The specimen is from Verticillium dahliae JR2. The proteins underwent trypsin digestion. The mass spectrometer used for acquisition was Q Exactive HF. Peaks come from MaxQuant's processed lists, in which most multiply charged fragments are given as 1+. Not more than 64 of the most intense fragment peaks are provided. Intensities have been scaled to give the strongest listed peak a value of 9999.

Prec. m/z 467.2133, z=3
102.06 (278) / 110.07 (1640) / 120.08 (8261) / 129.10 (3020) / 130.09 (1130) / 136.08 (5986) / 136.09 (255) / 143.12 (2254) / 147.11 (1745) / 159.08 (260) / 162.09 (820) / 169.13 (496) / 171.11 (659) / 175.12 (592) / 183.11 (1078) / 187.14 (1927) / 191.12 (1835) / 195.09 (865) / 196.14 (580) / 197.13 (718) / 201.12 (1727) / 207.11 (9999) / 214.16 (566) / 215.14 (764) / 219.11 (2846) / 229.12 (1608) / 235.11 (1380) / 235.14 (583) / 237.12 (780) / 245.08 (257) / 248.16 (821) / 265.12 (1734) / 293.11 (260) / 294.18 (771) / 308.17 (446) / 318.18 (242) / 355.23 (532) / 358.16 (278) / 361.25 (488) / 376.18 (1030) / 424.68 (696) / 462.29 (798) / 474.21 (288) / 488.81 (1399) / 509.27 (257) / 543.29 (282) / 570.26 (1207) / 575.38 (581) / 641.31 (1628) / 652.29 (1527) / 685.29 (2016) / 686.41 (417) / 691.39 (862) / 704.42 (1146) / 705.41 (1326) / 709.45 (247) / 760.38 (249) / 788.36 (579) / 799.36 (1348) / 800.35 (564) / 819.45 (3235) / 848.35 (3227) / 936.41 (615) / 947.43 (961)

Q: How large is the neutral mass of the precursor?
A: Multiplying (m/z − 1.00728) by 3 gives a neutral mass of 1398.618 Da.

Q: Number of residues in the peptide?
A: 13 residues in total.

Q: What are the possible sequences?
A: SFFAVYDGHGGDK - 99%

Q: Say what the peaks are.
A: 147.11 y1, 376.18 y4, 570.26 y6, 685.29 y7, 848.35 y8, 424.68 y8^2, 947.43 y9, 474.21 y9^2, 235.11 b2, 129.10 y1-H2O, 130.09 y1-NH3, 207.11 a2, 143.12 internal-AV-CO, 171.11 internal-AV, 191.12 internal-FA-CO, 195.09 internal-GH, 219.11 internal-FA, 318.18 internal-FAV, 110.07 immonium H, 120.08 immonium F, 136.08 immonium Y